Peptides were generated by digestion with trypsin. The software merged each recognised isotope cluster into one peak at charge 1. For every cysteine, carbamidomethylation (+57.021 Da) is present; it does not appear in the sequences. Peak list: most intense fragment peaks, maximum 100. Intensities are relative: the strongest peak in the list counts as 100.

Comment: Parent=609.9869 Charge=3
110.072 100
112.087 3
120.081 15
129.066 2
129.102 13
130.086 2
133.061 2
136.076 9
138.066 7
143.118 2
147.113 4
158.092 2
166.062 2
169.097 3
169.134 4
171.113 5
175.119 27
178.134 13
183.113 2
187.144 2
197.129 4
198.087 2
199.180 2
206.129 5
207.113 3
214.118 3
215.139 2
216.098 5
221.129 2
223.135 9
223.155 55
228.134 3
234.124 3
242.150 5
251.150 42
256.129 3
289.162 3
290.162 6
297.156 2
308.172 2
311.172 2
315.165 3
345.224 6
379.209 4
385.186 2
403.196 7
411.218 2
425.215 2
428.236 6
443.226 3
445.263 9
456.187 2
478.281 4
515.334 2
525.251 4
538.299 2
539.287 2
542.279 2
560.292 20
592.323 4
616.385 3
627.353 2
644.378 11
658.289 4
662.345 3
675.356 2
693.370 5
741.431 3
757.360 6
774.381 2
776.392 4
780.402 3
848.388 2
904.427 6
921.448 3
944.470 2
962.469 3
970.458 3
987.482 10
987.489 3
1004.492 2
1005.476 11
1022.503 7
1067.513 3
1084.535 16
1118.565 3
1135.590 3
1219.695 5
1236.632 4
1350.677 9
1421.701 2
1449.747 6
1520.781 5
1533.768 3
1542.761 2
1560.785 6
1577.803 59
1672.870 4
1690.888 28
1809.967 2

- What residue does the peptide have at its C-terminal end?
  Arginine (R).

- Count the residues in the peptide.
  Length: 16 residues.

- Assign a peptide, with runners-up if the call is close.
  HLGAVNTITFVDDNRR, near certain

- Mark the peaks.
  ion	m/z
H immonium	110.07
R-NH3 immonium	112.09
F immonium	120.08
internal GA	129.07
internal LG-CO	143.12
y1-NH3	158.09
internal LG	171.11
y1	175.12
internal TI-CO	187.14
internal TI-H2O	197.13
internal NT-H2O	198.09
internal VN	214.12
internal TI	215.14
internal NT	216.10
y3 2+	223.14
a2	223.16
internal GAV	228.13
internal LGA	242.15
b2	251.15
b3-H2O	290.16
internal VNT-H2O	297.16
b3	308.17
internal VNT	315.17
b4	379.21
y3-NH3	428.24
y3	445.26
b5	478.28
y4-H2O	542.28
y4	560.29
b6	592.32
y5-NH3	658.29
b7-H2O	675.36
b7	693.37
y6-NH3	757.36
y6	774.38
y14-H2O 2+	780.40
y7-NH3	904.43
y7	921.45
y8-H2O	1004.49
y8-NH3	1005.48
y8	1022.50
y9-NH3	1118.57
y9	1135.59
y10	1236.63
y11	1350.68
y12	1449.75
y13	1520.78
y14-NH3	1560.79
y14	1577.80
y15-H2O	1672.87
y15	1690.89

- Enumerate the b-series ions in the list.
  b2, b3, b4, b5, b6 and b7.

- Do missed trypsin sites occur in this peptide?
  1 found, after R15.

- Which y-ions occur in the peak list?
  y1, y3, y4, y6, y7, y8, y9, y10, y11, y12, y13, y14 and y15.

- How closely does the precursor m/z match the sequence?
  The calculated m/z equals 609.9869; accordingly, the error equals +0.1 ppm.